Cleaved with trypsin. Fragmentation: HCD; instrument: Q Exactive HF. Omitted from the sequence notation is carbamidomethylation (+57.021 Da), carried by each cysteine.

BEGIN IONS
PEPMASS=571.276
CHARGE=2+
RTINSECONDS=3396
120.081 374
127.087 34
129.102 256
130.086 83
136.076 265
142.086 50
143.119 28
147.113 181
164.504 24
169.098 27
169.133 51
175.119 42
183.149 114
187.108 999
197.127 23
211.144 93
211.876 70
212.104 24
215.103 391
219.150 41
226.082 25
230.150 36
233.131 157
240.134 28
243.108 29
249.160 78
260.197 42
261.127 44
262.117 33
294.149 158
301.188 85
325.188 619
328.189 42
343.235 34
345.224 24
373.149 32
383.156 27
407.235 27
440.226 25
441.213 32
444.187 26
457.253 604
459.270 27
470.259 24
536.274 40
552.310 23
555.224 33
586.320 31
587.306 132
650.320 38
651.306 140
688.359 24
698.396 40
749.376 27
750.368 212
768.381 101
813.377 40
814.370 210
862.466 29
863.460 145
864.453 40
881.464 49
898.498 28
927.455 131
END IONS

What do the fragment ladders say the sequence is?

A precursor at m/z 571.276 with charge 2+ means a neutral mass of 1140.537 Da.

From the C-terminus, the y series, with water plus one proton (19.018) as its origin:
y1 147.113: +128.095 = K
y2 294.149: +147.036 = M(+15.99)
y3 407.235: +113.086 = L/I
y4 536.274: +129.039 = E
y5 651.306: +115.032 = a gap consistent with D
y6 814.370: +163.064 = Y
y7 927.455: +113.085 = L/I
Last y -> MH+ (whole peptide): 214.09 = possibly D + V (order not shown)

Stepping through the b ions from the N-terminus, beginning from a proton (1.007):
b2 215.103: +214.096 = possibly D + V (order not shown)
b3 328.189: +113.086 = L/I

From these steps alone: <214.096>LY<115.032>ELM[Oxidation]K. Leu and Ile weigh the same, so both are written L.

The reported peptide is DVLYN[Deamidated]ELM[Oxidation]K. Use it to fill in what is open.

Gap 214.096 -> DV (214.095)
Gap 115.032 -> N[Deamidated] (115.027)
Peptide mass: 1140.537 Da (calculated).

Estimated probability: 99%
Assignments: y1-H2O 129.102 | y1-NH3 130.086 | Y immonium 136.076 | y1 147.113 | a2 187.108 | b2 215.103 | y2-CH4SO 230.150 | y2 294.149 | b3 328.189 | y3-CH4SO 343.235 | y3 407.235 | y4 536.274 | y5-CH4SO 587.306 | y5 651.306 | y6-CH4SO 750.368 | y6 814.370 | y7-CH4SO 863.460 | y7 927.455